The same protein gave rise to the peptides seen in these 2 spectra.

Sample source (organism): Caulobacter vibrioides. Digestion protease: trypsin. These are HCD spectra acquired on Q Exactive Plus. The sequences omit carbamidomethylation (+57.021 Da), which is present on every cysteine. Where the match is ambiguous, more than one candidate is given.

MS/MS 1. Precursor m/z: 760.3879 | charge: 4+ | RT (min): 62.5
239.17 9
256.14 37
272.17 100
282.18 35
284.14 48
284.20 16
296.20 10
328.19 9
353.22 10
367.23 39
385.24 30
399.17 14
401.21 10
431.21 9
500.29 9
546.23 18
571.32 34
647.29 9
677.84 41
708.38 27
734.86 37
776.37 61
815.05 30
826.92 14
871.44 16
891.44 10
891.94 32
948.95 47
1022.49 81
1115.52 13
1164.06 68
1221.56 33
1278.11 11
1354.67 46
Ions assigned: {"272.17": "y2", "401.21": "y3", "500.29": "y4", "571.32": "y5", "708.38": "y6", "871.44": "y7", "1354.67": "y11", "677.84": "y11 2+", "734.86": "y12 2+", "826.92": "y14 2+", "891.44": "y15 2+", "948.95": "y16 2+", "1022.49": "y17 2+", "1115.52": "y18 2+", "1164.06": "y19 2+", "776.37": "y19 3+", "1221.56": "y20 2+", "1278.11": "y21 2+", "284.20": "b3", "385.24": "b4", "367.23": "b4-H2O", "256.14": "PW-CO internal", "284.14": "PW internal", "328.19": "VID internal", "399.17": "DPW internal", "431.21": "PWF internal", "546.23": "DPWF internal"}
ID: LAVTVIDPWFDEALNPEEKYHAVEPR
How sure: very strong, 99%
Other possibilities: none

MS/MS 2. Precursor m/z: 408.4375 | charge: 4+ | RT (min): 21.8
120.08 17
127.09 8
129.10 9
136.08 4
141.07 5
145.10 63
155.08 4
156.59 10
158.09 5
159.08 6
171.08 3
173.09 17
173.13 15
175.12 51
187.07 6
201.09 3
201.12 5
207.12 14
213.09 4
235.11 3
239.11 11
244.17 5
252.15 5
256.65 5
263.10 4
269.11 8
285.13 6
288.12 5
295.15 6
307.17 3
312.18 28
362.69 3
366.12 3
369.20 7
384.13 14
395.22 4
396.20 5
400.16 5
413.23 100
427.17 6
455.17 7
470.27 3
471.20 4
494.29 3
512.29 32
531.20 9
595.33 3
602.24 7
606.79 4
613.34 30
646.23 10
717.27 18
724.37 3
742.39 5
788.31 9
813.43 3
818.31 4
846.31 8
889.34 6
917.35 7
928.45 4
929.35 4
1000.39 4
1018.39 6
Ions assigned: {"175.12": "y1", "312.18": "y2", "156.59": "y2 2+", "413.23": "y3", "207.12": "y3 2+", "512.29": "y4", "256.65": "y4 2+", "613.34": "y5", "307.17": "y5 2+", "742.39": "y6", "813.43": "y7", "928.45": "y8", "606.79": "y10 2+", "173.09": "b2", "288.12": "b3", "818.31": "b7", "889.34": "b8", "1018.39": "b9", "158.09": "y1-NH3", "295.15": "y2-NH3", "395.22": "y3-H2O", "396.20": "y3-NH3", "494.29": "y4-H2O", "595.33": "y5-H2O", "724.37": "y6-H2O", "362.69": "y6-H2O 2+", "155.08": "b2-H2O", "1000.39": "b9-H2O", "145.10": "a2", "159.08": "AD-CO internal", "173.13": "TV-CO internal", "187.07": "AD internal", "201.09": "AE internal", "201.12": "TV internal", "235.11": "FD-CO internal", "239.11": "TH internal", "263.10": "FD internal", "269.11": "MH internal", "285.13": "HF internal", "384.13": "DMH internal", "400.16": "HFD internal", "455.17": "ADMH internal", "471.20": "HFDA internal", "531.20": "DMHF internal", "120.08": "F immonium"}
ID: TADMHFDAETVTHR
How sure: very strong, 99%
Other possibilities: none

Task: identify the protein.
S-adenosylmethionine-dependent methyltransferase (CCNA_00065, A0A0H3C5V4).

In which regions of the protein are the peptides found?
TADMHFDAETVTHR (2-15), LAVTVIDPWFDEALNPEEKYHAVEPR (116-141).

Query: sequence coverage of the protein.
Sequence coverage: 40/257 residues, 16%.